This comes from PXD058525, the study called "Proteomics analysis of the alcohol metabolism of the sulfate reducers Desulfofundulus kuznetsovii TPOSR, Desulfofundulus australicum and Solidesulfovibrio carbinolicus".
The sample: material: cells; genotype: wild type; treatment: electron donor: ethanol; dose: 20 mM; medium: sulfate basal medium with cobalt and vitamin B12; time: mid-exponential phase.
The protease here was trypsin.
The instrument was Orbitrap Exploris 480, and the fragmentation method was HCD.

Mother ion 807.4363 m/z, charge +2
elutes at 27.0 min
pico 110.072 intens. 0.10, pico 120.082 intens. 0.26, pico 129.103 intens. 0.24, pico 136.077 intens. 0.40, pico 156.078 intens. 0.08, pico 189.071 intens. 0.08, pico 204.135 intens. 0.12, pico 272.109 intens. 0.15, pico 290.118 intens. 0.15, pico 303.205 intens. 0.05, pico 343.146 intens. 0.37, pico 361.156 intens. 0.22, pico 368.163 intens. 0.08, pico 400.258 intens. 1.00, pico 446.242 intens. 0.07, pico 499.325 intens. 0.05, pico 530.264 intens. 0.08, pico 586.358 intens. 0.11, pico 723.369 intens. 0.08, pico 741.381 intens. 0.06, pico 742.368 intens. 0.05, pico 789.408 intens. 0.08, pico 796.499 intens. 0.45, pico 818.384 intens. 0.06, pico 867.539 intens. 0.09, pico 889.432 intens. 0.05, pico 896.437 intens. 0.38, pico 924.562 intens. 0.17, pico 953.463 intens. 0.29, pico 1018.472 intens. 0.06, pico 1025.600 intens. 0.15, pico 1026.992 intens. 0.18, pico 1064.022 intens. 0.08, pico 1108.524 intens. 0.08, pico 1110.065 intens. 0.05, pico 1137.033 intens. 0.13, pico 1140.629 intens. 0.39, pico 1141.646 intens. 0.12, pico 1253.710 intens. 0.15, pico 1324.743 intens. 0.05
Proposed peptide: GMTAIDTGAPISVPVGK (0.99)
Mods: none | Formula: C70H120N18O23S | Calculated monoisotopic mass: 1612.8494 Da | Error: +5.3 ppm | Explained intensity: 60% | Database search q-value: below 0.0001 | Source protein: ATP synthase subunit beta (atpD, A0A4P6I4U9) | Residues: 75-91 | Neutral mass: 1612.858 Da
Fragment assignments:
pico 110.072 intens. 0.10 unassigned, pico 120.082 intens. 0.26 unassigned, pico 129.103 intens. 0.24 y1-H2O, pico 136.077 intens. 0.40 unassigned, pico 156.078 intens. 0.08 unassigned, pico 189.071 intens. 0.08 b2, pico 204.135 intens. 0.12 y2, pico 272.109 intens. 0.15 b3-H2O, pico 290.118 intens. 0.15 b3, pico 303.205 intens. 0.05 y3, pico 343.146 intens. 0.37 b4-H2O, pico 361.156 intens. 0.22 b4, pico 368.163 intens. 0.08 unassigned, pico 400.258 intens. 1.00 y4, pico 446.242 intens. 0.07 unassigned, pico 499.325 intens. 0.05 y5, pico 530.264 intens. 0.08 unassigned, pico 586.358 intens. 0.11 y6, pico 723.369 intens. 0.08 unassigned, pico 741.381 intens. 0.06 unassigned, pico 742.368 intens. 0.05 unassigned, pico 789.408 intens. 0.08 unassigned, pico 796.499 intens. 0.45 y8, pico 818.384 intens. 0.06 b9, pico 867.539 intens. 0.09 y9, pico 889.432 intens. 0.05 unassigned, pico 896.437 intens. 0.38 unassigned, pico 924.562 intens. 0.17 y10, pico 953.463 intens. 0.29 unassigned, pico 1018.472 intens. 0.06 unassigned, pico 1025.600 intens. 0.15 y11, pico 1026.992 intens. 0.18 unassigned, pico 1064.022 intens. 0.08 unassigned, pico 1108.524 intens. 0.08 unassigned, pico 1110.065 intens. 0.05 unassigned, pico 1137.033 intens. 0.13 unassigned, pico 1140.629 intens. 0.39 y12, pico 1141.646 intens. 0.12 unassigned, pico 1253.710 intens. 0.15 y13, pico 1324.743 intens. 0.05 y14